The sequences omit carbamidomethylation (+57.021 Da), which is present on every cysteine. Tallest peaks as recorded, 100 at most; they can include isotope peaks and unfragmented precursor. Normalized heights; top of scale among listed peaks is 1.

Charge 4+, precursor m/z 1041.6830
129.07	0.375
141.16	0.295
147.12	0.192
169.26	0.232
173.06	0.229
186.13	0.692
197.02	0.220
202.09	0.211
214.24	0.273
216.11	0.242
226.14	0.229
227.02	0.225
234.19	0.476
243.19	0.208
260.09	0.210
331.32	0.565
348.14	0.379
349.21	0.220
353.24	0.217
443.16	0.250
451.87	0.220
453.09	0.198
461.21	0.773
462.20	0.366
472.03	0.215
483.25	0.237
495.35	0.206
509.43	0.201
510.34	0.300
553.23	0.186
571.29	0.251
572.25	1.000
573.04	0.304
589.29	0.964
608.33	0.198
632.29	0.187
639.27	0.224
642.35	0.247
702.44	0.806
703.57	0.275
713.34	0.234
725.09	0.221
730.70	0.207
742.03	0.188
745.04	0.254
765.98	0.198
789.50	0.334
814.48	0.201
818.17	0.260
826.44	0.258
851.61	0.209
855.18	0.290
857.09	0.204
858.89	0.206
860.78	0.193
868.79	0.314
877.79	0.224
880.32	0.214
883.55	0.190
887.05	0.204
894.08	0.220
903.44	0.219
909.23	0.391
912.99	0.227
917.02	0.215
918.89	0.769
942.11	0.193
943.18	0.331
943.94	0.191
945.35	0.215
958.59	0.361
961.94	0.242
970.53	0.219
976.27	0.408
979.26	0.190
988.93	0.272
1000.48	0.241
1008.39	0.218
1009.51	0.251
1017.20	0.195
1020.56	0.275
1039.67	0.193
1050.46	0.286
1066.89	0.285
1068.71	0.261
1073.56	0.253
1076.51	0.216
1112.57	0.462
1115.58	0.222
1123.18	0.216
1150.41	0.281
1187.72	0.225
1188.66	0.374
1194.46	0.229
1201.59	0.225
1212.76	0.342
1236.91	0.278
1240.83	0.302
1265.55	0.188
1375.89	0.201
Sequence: ANSDTSDGTSTFRDHDEEEQEAT(ph)DEDENQQIQLNSK (25%); ANSDTS(ph)DGTSTFRDHDEEEQEATDEDENQQIQLNSK (15%); ANS(ph)DTSDGTSTFRDHDEEEQEATDEDENQQIQLNSK (10%); ANSDTSDGTS(ph)TFRDHDEEEQEATDEDENQQIQLNSK (10%); something unlisted (40%)
The peaks do not settle the modification site.
Assignments (best match): 129.07: y1-H2O | 147.12: y1 | 186.13: b2 | 234.19: y2 | 348.14: y3 | 461.21: y4 | 589.29: y5 | 702.44: y6 | 703.57: y6 13C | 868.79: b23^3+ | 918.89: b17^2+ | 958.59: y8 | 1017.20: p-H3PO4^4+ | 1115.58: y19-H3PO4^2+ | 1201.59: y10

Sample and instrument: The sample material stems from Saccharomyces cerevisiae. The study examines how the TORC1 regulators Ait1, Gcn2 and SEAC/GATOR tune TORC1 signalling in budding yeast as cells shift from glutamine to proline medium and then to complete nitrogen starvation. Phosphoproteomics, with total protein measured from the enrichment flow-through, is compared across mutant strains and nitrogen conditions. The protease used was trypsin. The peptides were measured on Orbitrap Fusion Lumos. MS2 resolution: low (0.5 m/z tolerance).